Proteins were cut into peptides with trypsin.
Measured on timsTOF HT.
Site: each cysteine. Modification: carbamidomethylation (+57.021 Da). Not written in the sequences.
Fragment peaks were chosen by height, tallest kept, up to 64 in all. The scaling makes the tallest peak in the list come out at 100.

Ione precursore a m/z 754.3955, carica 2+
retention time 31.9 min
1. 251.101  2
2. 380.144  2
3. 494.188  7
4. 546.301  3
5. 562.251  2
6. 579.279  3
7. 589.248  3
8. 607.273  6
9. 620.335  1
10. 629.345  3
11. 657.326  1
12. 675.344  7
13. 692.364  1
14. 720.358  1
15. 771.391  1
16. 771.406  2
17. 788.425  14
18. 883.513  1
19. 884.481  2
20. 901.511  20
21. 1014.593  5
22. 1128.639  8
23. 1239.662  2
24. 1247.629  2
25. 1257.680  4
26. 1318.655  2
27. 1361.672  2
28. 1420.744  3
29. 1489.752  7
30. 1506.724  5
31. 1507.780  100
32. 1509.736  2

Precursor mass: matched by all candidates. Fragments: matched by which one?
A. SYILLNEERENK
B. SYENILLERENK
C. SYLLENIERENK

B, sequence SYENILLERENK. Ion matches (b and y): 8 for A, 16 for B and 10 for C.

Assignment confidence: 99%
Matched peaks: 546.301 -> y4; 675.344 -> y5; 788.425 -> y6; 901.511 -> y7; 1014.593 -> y8; 1128.639 -> y9; 1257.680 -> y10; 629.345 -> y10^2+; 1420.744 -> y11; 251.101 -> b2; 380.144 -> b3; 494.188 -> b4; 607.273 -> b5; 720.358 -> b6; 1247.629 -> b10; 1361.672 -> b11; 657.326 -> y5-H2O; 771.406 -> y6-NH3; 884.481 -> y7-NH3; 1239.662 -> y10-H2O; 620.335 -> y10-H2O^2+; 579.279 -> a5; 692.364 -> a6; 1507.780 -> prec